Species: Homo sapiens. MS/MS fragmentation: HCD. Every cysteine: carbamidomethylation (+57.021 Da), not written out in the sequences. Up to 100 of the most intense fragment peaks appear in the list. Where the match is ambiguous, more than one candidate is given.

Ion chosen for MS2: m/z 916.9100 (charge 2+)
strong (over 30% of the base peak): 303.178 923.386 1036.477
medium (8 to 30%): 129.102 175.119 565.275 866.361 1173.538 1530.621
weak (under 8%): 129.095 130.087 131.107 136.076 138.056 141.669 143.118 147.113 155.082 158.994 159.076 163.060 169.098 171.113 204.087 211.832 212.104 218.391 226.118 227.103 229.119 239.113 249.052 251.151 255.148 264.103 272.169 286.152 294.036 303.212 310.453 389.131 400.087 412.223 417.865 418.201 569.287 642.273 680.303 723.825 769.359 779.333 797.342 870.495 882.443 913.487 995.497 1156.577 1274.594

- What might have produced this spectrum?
    VATN[Deamidated]GDTHLGGEDFDQR | near certain, 99%

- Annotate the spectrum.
  * 303.178 = y2
* 923.386 = y8
* 1036.477 = y9
* 175.119 = y1
* 1173.538 = y10
* 565.275 = y4
* 866.361 = y7
* 1530.621 = b15
* 797.342 = b8
* 1274.594 = y11
* 286.152 = y2-NH3
* 171.113 = b2
* 239.113 = TH internal
* 779.333 = b8-H2O
* 389.131 = TN[Deamidated]GD internal
* 251.151 = HL internal
* 642.273 = b7-H2O
* 680.303 = y5
* 723.825 = y13²⁺
* 418.201 = y3
* 143.118 = a2

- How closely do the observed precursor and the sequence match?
  Error +4.5 ppm vs. calculated m/z 916.9059.

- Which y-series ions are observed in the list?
  y1, y2, y3, y4, y5, y7, y8, y9, y10, y11 and y13.

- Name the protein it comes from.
  Endoplasmic reticulum chaperone BiP (HSPA5, P11021), residues 245 to 261.

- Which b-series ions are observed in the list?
  b2, b8 and b15.